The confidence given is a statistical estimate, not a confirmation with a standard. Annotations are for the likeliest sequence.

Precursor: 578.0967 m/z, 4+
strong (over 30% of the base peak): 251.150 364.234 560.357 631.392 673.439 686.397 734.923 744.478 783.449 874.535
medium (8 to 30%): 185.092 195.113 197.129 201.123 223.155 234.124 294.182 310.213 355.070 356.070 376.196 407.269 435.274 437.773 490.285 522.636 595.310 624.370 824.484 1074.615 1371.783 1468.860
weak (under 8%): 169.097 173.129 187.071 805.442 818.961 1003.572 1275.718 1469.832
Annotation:
m/z 294.182: y2
m/z 407.269: y3
m/z 874.535: y7
m/z 437.773: y7++
m/z 1003.572: y8
m/z 1074.615: y9
m/z 1371.783: y12
m/z 686.397: y12++
m/z 734.923: y13++
m/z 490.285: y13+++
m/z 783.449: y14++
m/z 522.636: y14+++
m/z 818.961: y15++
m/z 251.150: b2
m/z 364.234: b3
m/z 560.357: b5
m/z 673.439: b6
m/z 744.478: b7
m/z 223.155: a2
m/z 169.097: internal AP
m/z 173.129: internal SL-CO
m/z 185.092: internal PS
m/z 195.113: internal PP
m/z 197.129: internal PV
m/z 201.123: internal SL
m/z 310.213: internal IPV
m/z 595.310: internal PPSLAE
Putative peptide: LHIPVIAPPPSLAEPLKELFK
Chance of being right: 99%
Precursor error: +0.8 ppm
Intensity explained: 83%
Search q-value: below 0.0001
From protein: Ankyrin repeat domain-containing protein 11 (Ankrd11, E9Q4F7)
Residues: 2466-2486
Residues whose order the peaks leave open: L1-H2, P4-V5, P10-L12, P15-E18, F20-K21

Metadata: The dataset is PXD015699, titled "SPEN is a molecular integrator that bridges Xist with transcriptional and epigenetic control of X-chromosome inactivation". Species sampled: Mus musculus. Recorded for this sample: material: nuclear extract; extract: GFP-trap immunoprecipitate. Digestion of the proteins employed trypsin. The mass spectrometer used was Q Exactive HF-X, with HCD as the fragmentation method.